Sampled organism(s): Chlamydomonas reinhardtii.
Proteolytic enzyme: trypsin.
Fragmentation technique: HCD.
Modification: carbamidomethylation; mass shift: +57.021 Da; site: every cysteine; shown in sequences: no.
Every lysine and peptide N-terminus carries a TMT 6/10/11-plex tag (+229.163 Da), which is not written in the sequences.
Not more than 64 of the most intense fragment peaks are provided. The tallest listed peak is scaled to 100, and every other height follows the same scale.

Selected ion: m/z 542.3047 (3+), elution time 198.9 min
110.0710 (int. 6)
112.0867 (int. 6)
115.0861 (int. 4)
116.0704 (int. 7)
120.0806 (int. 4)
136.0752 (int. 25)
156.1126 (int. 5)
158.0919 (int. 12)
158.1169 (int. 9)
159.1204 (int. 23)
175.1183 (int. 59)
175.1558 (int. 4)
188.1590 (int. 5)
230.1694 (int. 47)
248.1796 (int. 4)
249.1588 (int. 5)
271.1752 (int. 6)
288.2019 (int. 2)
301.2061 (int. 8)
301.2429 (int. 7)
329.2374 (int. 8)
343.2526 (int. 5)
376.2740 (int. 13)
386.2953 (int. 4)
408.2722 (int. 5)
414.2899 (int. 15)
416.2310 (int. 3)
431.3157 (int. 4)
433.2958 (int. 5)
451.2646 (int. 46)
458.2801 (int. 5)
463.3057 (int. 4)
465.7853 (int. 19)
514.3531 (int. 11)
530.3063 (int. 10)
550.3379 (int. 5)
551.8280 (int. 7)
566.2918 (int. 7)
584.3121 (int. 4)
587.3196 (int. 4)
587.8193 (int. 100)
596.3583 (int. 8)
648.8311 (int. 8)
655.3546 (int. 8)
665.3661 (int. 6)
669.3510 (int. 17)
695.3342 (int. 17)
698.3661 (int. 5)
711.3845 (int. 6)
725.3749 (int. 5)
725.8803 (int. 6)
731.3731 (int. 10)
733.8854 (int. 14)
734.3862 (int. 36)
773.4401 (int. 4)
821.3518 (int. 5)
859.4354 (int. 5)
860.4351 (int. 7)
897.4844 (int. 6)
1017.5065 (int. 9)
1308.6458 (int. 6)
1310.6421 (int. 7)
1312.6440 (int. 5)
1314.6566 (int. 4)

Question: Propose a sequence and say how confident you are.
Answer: VEKDEDYIR
Estimated confidence: 99%

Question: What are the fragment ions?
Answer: 587.8193: b6(2+); 175.1183: y1; 230.1694: tag ion; 451.2646: y3; 136.0752: immonium Y; 465.7853: b4(2+); 669.3510: b7(2+); 695.3342: y5; 158.0919: y1-NH3; 530.3063: b5(2+); 329.2374: b1; 648.8311: y8(2+); 301.2429: a1; 566.2918: y4; 271.1752: y2-NH3; 112.0867: immonium R-NH3; 408.2722: b3(2+); 458.2801: b2; 584.3121: y7(2+); 288.2019: y2
Further peaks fit a co-eluting peptide: EGLSDAGVDSSK, charge 3, m/z 541.63; its peaks: 376.2740: y1; 416.2310: b2; 463.3057: y2; 550.3379: y3; 665.3661: y4; 731.3731: b5; 859.4354: b7